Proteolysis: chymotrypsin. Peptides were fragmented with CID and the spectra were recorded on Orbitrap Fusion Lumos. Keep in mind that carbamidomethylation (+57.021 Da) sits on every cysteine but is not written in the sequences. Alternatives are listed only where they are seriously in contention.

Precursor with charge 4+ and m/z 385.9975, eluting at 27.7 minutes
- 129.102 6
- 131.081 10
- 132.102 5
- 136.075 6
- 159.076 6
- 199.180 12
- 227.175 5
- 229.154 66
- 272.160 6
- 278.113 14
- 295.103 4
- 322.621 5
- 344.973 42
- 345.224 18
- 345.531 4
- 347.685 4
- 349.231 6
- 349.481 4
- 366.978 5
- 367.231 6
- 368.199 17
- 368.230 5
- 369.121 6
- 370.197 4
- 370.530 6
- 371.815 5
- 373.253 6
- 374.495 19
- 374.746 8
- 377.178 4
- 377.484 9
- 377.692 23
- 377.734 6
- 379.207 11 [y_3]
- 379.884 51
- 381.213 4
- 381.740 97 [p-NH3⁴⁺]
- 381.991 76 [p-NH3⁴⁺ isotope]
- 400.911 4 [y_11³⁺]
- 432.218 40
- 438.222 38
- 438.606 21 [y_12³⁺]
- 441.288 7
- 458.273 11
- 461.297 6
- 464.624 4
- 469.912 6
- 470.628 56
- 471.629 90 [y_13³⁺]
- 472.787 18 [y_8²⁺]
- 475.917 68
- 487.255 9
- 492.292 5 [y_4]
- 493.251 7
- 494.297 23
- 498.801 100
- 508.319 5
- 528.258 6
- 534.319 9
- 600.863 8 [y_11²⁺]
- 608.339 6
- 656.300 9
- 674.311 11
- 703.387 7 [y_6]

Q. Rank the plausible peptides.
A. KVLAGKLKPNLGRF
Chance of being right: 99%
Next best: none close

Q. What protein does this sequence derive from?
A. Uncharacterized protein (CHLRE_09g409350v5, A0A2K3DFI2), residues 131 to 144.